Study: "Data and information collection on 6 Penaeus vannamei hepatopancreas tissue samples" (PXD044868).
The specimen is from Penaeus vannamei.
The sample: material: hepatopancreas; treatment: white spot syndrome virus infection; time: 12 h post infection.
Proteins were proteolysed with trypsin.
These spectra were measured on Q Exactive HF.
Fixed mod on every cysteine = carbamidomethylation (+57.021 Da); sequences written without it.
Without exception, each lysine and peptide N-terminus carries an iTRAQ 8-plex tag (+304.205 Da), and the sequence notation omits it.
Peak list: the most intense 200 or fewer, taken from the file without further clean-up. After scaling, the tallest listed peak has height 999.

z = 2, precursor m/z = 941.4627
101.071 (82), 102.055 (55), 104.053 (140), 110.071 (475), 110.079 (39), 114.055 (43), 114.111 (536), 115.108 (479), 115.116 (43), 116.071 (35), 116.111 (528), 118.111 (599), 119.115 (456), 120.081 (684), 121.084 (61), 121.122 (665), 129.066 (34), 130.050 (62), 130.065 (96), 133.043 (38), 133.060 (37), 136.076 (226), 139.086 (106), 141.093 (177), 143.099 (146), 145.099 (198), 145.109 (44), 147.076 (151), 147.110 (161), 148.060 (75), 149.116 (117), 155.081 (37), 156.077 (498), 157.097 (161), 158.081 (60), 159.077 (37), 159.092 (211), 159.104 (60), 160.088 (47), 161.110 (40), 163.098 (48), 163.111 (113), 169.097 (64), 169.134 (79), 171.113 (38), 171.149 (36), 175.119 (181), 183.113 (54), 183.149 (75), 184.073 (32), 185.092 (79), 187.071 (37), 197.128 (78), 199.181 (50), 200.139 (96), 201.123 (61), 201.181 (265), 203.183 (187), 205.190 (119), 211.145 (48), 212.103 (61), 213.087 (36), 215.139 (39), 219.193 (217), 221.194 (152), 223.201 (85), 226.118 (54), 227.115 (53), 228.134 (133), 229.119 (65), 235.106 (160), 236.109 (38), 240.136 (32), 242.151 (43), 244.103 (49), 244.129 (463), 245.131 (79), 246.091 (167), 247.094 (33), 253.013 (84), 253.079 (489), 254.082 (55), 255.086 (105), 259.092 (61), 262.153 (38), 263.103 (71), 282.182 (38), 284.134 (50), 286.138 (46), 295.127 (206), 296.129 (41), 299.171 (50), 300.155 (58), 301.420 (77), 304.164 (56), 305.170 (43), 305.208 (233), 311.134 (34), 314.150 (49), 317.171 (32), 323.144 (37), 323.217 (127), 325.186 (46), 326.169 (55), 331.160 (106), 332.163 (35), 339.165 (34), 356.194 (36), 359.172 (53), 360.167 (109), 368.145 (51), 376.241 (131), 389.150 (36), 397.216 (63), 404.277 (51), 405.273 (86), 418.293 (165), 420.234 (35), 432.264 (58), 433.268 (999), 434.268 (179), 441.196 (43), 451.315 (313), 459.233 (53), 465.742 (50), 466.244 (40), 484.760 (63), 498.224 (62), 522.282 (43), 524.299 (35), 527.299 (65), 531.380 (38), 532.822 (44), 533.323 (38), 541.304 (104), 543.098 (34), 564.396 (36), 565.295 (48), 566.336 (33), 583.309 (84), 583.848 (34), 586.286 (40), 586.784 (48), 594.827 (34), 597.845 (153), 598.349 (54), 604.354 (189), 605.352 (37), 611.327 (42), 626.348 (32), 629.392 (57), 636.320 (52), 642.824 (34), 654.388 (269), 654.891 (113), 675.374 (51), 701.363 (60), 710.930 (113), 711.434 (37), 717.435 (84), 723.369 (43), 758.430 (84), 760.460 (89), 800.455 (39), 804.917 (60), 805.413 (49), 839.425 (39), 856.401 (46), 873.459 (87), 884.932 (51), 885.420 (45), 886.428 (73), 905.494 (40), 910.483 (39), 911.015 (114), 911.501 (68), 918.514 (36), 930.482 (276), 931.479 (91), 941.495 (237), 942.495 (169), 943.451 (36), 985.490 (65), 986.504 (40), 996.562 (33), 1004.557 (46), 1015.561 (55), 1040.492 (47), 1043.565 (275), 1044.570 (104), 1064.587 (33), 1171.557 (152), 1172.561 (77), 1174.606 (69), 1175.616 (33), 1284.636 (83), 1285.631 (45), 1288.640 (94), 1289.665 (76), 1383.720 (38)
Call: QPVEDGIMNIADFE (high)
Mods: only the fixed ones
Elemental formula: C75[13C]7H128N19[15N]O28S
Monoisotopic mass: 1880.9133 Da
Mass error: -1.3 ppm
Share of listed intensity explained: 30%
Backbone bonds with an ion: 10 of 13
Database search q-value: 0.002
Species: Penaeus vannamei
Stretches of unproven order: P2-V3, I10-D12
Ion assignments: 101.071 immonium Q, 102.055 immonium E, 104.053 immonium M, 114.111 tag reporter, 115.108 tag reporter, 115.116 tag reporter, 116.111 tag reporter, 118.111 tag reporter, 119.115 tag reporter, 121.122 tag reporter, 130.050 y1-H2O, 148.060 y1, 295.127 y2, 296.129 y2 13C, 405.273 a1, 433.268 b1, 434.268 b1 13C, 629.392 b3, 758.430 b4, 873.459 b5, 930.482 b6, 931.479 b6 13C, 1043.565 b7, 1044.570 b7 13C, 1174.606 b8, 1175.616 b8 13C, 1288.640 b9, 1383.720 b10-H2O